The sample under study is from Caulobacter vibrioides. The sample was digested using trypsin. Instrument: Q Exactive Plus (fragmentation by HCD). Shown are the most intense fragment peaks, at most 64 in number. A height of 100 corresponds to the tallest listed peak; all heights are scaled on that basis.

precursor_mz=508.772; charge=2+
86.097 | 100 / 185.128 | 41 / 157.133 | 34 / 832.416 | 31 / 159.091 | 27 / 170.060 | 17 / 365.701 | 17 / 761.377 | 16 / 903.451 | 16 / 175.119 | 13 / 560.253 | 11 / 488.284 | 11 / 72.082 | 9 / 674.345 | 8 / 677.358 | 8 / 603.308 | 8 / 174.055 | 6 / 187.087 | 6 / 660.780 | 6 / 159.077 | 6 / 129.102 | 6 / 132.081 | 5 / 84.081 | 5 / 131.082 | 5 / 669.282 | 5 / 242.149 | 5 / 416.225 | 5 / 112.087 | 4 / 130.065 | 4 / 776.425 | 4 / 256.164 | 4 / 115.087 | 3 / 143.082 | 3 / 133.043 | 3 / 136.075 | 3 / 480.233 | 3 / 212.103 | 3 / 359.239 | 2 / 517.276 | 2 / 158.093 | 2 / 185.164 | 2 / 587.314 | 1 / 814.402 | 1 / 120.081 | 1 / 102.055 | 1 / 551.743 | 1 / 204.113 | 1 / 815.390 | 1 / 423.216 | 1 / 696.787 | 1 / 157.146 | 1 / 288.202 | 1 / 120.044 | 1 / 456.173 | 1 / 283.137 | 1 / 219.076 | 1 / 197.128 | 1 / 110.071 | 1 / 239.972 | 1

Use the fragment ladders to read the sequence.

The neutral mass calculated from the precursor m/z 508.772 and charge 2+ is 1015.529 Da.

The y series is read from the C-terminus and starts from water plus a proton (19.018):
y1 175.119: +156.101 = R
y2 288.202: +113.083 = L/I
y3 359.239: +71.037 = A
y4 488.284: +129.045 = E
y5 603.308: +115.024 = D
y6 674.345: +71.037 = A
y7 761.377: +87.032 = S
y8 832.416: +71.039 = A
y9 903.451: +71.035 = A
Taking the last y ion from MH+ leaves 113.09 = L/I

b series, read from the N-terminus, beginning at a proton (1.007):
b2 185.128: +184.121 = a gap that could be A + L/I
b3 256.164: +71.036 = A

Assigned peptide IAASADEALR, theoretical mass 1015.530 Da. Caveat: nothing in these steps tells L from I.

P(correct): 99%
Identified fragments: 86.10 is Imm-L/I, 102.06 is Imm-E, 112.09 is Imm-R-NH3, 115.09 is internal-AA-CO, 131.08 is internal-AS-CO, 143.08 is internal-AA, 157.13 is a(2), 158.09 is y(1)-NH3, 159.08 is internal-AS, 175.12 is y(1), 185.13 is b(2), 256.16 is b(3), 288.20 is y(2), 359.24 is y(3), 488.28 is y(4), 603.31 is y(5), 674.35 is y(6), 761.38 is y(7), 814.40 is y(8)-H2O, 815.39 is y(8)-NH3, 832.42 is y(8), 903.45 is y(9)